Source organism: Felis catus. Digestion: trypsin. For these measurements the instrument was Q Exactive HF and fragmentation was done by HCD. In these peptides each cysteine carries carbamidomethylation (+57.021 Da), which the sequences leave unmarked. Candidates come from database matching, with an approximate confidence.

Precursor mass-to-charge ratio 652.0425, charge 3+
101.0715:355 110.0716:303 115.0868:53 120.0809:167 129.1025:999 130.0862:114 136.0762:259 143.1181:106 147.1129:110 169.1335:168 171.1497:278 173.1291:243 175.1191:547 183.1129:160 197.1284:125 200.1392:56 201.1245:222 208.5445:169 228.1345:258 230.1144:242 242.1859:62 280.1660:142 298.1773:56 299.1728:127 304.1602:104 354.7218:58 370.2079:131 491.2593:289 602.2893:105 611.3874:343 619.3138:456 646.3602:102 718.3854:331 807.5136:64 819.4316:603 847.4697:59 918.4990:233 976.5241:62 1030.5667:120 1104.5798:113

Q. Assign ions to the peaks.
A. 101.0715 [imm. Q], 175.1191 [y1], 228.1345 [int. AGV], 242.1859 [b2], 280.1660 [int. PVT-H2O], 298.1773 [int. PVT], 299.1728 [int. AGVA], 354.7218 [b8^2], 491.2593 [y4], 602.2893 [y5-NH3], 611.3874 [b7], 619.3138 [y5], 646.3602 [prec-NH3^3], 718.3854 [y6], 807.5136 [b9], 819.4316 [y7], 918.4990 [y8]

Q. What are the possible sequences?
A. LKAGVAAPVTQVTVQSTQR (very high, 99%)

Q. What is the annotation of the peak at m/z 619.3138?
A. Ion: y5. m/z: 619.3138. Corresponds to the last 5 residues (QSTQR), charge 1+.

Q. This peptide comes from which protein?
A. Plectin (PYGM, A0ABI7VTX6), residues 881 to 899.